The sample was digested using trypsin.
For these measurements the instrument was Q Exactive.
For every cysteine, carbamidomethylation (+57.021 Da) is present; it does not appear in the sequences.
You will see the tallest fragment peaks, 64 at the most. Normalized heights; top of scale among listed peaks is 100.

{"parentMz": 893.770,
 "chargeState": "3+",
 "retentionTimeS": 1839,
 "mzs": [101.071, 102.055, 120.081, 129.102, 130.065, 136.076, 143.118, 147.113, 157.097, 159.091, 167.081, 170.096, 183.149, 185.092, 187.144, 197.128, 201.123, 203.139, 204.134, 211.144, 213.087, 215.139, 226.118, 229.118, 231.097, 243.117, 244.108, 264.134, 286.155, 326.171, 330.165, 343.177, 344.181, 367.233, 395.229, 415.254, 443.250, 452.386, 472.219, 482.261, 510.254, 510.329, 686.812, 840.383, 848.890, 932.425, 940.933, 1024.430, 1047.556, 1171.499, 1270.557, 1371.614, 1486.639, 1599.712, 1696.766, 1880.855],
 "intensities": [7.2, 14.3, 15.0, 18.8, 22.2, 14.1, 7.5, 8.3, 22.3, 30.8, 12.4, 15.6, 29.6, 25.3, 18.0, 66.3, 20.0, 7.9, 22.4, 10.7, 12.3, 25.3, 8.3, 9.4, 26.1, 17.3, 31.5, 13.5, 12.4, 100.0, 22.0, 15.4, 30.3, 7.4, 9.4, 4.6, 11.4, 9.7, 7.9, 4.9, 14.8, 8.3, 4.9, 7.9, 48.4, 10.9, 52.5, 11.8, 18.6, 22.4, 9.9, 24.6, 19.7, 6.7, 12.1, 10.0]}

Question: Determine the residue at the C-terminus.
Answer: Lysine, i.e. K.

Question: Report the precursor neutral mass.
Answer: Taking the proton mass 1.00728 off the m/z and then multiplying by 3 gives 2678.288 Da.

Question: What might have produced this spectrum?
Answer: ITEVWGIPSPIDTVFTRCNCEGK (0.99)

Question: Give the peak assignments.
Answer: 102.055 (imm. E) | 120.081 (imm. F) | 129.102 (y1-18) | 147.113 (y1) | 157.097 (PS-28 internal) | 159.091 (imm. W) | 167.081 (PS-18 internal) | 183.149 (IP-28 internal) | 185.092 (PS internal) | 187.144 (a2) | 197.128 (b2-18) | 201.123 (TV internal) | 204.134 (y2) | 211.144 (IP internal) | 213.087 (TE-18 internal) | 215.139 (b2) | 229.118 (EV internal) | 231.097 (TE internal) | 244.108 (WG internal) | 286.155 (VW internal) | 326.171 (b3-18) | 330.165 (TEV internal) | 343.177 (VWG internal) | 344.181 (b3) | 395.229 (IPSP internal) | 415.254 (a4) | 443.250 (b4) | 472.219 (EVWG internal) | 510.254 (PSPID internal) | 840.383 (y14-17(2+)) | 848.890 (y14(2+)) | 932.425 (y16-17(2+)) | 940.933 (y16(2+)) | 1024.430 (y8) | 1171.499 (y9) | 1270.557 (y10) | 1371.614 (y11) | 1486.639 (y12) | 1599.712 (y13) | 1696.766 (y14) | 1880.855 (y16)

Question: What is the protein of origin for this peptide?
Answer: SMB domain-containing protein (F6VTD3), residues 151 to 173.

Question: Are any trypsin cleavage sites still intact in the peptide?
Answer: missed=1; after R17.

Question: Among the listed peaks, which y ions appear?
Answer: y1, y2, y8, y9, y10, y11, y12, y13, y14 and y16.

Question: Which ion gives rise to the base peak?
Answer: At m/z 326.171: b3-18, corresponding to the first 3 residues (ITE), charge 1+ after loss of water.